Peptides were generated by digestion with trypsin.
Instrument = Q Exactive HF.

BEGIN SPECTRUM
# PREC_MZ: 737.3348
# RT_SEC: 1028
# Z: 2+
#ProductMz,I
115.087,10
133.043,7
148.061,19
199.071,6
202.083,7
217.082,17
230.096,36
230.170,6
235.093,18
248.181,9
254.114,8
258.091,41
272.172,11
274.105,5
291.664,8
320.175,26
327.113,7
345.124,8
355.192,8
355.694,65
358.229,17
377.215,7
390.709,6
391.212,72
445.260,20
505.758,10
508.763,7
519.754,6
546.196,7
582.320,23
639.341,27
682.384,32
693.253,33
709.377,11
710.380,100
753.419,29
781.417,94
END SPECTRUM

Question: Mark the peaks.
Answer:
y1 +Q(+0.98)	148.061
y2 +S	235.093
y7	693.253
b1 +(+229.16)-Q	358.229
b2 +S	445.260
b3 +H	582.320
b4 +G	639.341
b5 +A	710.380
b6 +A	781.417
b6++	391.212
b8++ +PC(+57.02)	519.754
y2-H2O	217.082
y3-H2O	274.105
a5	682.384
a6	753.419
int. SGG	202.083
int. PC(+57.02)-CO	230.096
int. PC(+57.02)	258.091
int. PC(+57.02)S-H2O	327.113
int. PC(+57.02)S	345.124
int. PC(+57.02)SGGS	546.196
imm. C(cam)	133.043
tag ion	230.170

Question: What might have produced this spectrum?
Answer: (+229.16)-QSHGAAPC(+57.02)SGGSQ(+0.98), probability 99%

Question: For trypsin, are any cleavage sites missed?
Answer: There are none.

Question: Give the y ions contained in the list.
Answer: y1, y2 and y7.

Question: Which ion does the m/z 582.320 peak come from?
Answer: The peak at m/z 582.320 is b3: the first 3 residues (QSH), charge 1+.